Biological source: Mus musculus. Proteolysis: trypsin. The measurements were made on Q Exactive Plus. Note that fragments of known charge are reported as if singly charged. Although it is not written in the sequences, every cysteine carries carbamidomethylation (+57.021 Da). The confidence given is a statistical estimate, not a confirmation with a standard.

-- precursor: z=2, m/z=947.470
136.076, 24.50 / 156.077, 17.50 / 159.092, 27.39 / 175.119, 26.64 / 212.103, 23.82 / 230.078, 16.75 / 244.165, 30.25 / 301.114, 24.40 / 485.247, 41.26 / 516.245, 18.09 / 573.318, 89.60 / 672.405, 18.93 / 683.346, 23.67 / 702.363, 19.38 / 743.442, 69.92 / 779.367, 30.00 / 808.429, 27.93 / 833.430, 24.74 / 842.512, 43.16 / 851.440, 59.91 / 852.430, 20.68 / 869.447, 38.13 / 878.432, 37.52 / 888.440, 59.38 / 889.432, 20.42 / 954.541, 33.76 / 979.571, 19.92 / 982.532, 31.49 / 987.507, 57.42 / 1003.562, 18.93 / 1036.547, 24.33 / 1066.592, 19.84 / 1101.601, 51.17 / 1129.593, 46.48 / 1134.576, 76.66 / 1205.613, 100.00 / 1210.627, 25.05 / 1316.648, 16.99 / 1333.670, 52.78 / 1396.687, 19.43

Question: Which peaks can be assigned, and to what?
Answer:
175.119 y(1)
573.318 y(5)
702.363 y(6)
888.440 y(7)
987.507 y(8)
1134.576 y(9)
1205.613 y(10)
1333.670 y(11)
1316.648 y(11)-NH3
230.078 internal DN
301.114 internal ADN
159.092 immonium W

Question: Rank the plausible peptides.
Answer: IADNFQAFVWEPAMVR
Certainty: 99%
Alternative assignments: none in contention

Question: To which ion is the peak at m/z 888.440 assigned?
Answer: The signal at m/z 888.440 is annotated y(7): the last 7 residues (WEPAMVR), charge 1+.

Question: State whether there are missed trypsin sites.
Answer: No missed cleavages.